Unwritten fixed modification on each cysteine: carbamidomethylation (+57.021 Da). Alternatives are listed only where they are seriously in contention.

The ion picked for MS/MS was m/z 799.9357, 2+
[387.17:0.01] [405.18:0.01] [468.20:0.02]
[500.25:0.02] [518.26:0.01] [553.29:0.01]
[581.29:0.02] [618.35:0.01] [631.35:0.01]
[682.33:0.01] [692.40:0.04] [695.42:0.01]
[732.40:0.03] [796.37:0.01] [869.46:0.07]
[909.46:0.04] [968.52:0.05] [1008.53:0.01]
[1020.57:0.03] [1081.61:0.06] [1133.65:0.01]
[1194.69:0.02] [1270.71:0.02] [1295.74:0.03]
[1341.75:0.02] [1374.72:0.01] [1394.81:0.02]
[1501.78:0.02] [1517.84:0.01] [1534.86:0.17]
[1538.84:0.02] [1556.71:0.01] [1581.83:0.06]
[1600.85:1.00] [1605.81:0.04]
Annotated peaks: 618.35 y6; 732.40 y7 +N; 869.46 y8 +H; 968.52 y9 +V; 1081.61 y10 +L; 1194.69 y11 +I; 1295.74 y12 +T; 1394.81 y13 +V; 405.18 b4; 518.26 b5 +I; 631.35 b6 +L; 387.17 b4-H2O; 500.25 b5-H2O
Candidate: GM(ox)VTILVHNTASALR - very high, 99%
Mods: oxidation on M2 | Error: -2.6 ppm | Explained intensity: 18% | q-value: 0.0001 | Taxon: Mus musculus | Peptide ends: one end was not made by the enzyme | Order not shown by the fragments: G1-M2, T10-R15

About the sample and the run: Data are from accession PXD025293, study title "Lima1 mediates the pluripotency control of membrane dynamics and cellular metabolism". Organism of origin: Mus musculus. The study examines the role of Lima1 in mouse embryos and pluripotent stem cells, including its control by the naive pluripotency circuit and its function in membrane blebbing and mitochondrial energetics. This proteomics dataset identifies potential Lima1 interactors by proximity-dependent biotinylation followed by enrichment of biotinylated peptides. Proximity-biotinylated lysates (1 mg) digested with LysC/trypsin; biotinylated peptides enriched with anti-biotin antibody beads; C18 Stage tips; nanoElute C18 90 min gradient; timsTOF Pro positive mode PASEF. Experimental condition: treatment: proximity-dependent biotinylation of Lima1 interactors; extract: anti-biotin antibody enrichment of biotinylated peptides. Cleaved with trypsin. MS used: timsTOF Pro. The peak lists were processed by MaxQuant, which moves fragments of known charge to their 1+ m/z.